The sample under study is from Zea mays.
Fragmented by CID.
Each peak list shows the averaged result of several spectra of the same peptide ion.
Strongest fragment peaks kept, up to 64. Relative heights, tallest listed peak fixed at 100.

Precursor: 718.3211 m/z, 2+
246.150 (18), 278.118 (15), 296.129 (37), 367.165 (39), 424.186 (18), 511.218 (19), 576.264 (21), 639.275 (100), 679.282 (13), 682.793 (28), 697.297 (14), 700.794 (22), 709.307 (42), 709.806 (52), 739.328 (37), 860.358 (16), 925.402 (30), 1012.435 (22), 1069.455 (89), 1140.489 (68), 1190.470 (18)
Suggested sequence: ASHAGSWYTNDAR
Chance of being right: 0.99
Calculated mass: 1434.6276 Da
Matched intensity: 97%
Marked peaks: 246.150 y(2); 278.118 b(3)-H2O; 296.129 b(3); 367.165 b(4); 424.186 b(5); 511.218 b(6); 576.264 y(5); 639.275 y(11)++; 679.282 b(7)-H2O; 682.793 y(12)++; 697.297 b(7); 709.307 parent-H2O++; 709.806 parent-NH3++; 739.328 y(6); 860.358 b(8); 925.402 y(7); 1012.435 y(8); 1069.455 y(9); 1140.489 y(10); 1190.470 b(11)